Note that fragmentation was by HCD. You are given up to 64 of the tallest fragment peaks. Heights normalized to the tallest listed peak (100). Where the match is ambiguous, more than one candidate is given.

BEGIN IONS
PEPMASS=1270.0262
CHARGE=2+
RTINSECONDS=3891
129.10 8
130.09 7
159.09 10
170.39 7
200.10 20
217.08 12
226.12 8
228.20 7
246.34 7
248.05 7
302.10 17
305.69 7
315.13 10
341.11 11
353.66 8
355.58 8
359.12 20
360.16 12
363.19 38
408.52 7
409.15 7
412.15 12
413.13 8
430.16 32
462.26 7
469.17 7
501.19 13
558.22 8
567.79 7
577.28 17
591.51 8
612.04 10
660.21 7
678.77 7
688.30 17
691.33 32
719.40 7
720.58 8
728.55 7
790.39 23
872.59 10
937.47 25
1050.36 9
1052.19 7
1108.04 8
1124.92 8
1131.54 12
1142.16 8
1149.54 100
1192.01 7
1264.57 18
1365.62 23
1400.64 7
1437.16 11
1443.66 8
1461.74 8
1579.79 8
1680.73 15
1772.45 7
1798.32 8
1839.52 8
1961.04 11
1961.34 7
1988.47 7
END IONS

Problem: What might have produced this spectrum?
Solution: {"AQDDAGADDWETDPDFVNDVSEK": "99%"}

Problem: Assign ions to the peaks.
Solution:
363.19 → y3 +SEK
462.26 → y4 +V
577.28 → y5 +D
691.33 → y6 +N
790.39 → y7 +V
937.47 → y8 +F
1149.54 → y10 +PD
1264.57 → y11 +D
1365.62 → y12 +T
1680.73 → y14 +WE
200.10 → b2 +AQ
315.13 → b3 +D
430.16 → b4 +D
501.19 → b5 +A
558.22 → b6 +G
129.10 → y1-H2O
130.09 → y1-NH3
1131.54 → y10-H2O
412.15 → b4-H2O
413.13 → b4-NH3
217.08 → int TD
302.10 → int DDA
359.12 → int QDD
360.16 → int PDF
688.30 → int PDFVND
159.09 → W immonium

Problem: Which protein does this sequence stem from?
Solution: Src substrate cortactin (CTTN, Q14247), residues 13 to 35.

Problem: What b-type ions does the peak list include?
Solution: b2, b3, b4, b5 and b6.